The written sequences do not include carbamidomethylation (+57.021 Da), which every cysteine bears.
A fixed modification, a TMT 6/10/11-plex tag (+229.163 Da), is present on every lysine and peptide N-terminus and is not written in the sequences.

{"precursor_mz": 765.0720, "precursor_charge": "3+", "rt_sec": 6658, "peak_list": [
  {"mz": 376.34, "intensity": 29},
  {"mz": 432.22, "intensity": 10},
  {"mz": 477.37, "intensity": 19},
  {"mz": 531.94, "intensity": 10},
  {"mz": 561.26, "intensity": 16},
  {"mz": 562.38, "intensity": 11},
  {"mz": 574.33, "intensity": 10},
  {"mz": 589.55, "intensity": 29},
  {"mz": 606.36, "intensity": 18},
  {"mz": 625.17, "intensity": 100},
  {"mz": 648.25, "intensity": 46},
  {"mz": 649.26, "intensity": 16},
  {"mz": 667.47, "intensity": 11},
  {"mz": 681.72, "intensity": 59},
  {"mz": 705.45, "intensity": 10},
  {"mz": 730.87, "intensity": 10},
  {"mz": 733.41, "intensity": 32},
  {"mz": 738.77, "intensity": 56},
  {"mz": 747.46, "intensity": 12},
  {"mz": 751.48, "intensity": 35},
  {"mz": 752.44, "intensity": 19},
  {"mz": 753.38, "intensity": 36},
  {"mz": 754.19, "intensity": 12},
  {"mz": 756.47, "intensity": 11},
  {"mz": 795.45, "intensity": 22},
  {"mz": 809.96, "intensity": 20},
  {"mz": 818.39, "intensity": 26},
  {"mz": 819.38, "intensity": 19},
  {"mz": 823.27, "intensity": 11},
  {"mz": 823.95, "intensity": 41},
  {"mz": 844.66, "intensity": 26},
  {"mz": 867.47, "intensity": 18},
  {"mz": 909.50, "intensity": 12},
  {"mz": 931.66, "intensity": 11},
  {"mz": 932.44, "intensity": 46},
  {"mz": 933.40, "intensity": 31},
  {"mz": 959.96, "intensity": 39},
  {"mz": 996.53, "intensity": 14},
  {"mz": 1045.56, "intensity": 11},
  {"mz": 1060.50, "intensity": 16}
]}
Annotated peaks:
432.22	y3 +EQR
561.26	y4 +E
648.25	y5 +S
818.39	y7 +GL
932.44	y8 +N
1045.56	y9 +I
751.48	b5
376.34	b5^2
531.94	b8^2 +PVD
589.55	b9^2 +D
625.17	b10^2 +A
681.72	b11^2 +I
738.77	b12^2 +N
823.95	b14^2 +GL
867.47	b15^2 +S
931.66	b16^2 +E
1060.50	b18^2 +EQ
733.41	b5-H2O
649.26	y5 isotope
752.44	b5 isotope
933.40	y8 isotope
ID: AHSLLPVDDAINGLSEEQR
Conf.: 99%
Mods: only the fixed ones
Molecular formula: C95[13C]4H162N27[15N]O34
Calculated monoisotopic mass: 2292.1913 Da
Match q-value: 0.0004
Species: Homo sapiens

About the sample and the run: The sample originates from Homo sapiens. Recorded for this sample: run type: fraction series; strain: Jurkat; material: cells; health: T-cell acute lymphoblastic leukemia cell line; time: 4 hours; tmt channels: vehicle (DMSO) x3, ALV1 1 µM, ALV2 1 µM; fraction: 2. Proteins were cut into peptides with trypsin. For these measurements the instrument was Orbitrap Fusion Lumos and fragmentation was done by CID. Low-resolution MS/MS; allow 0.5 m/z on fragment masses.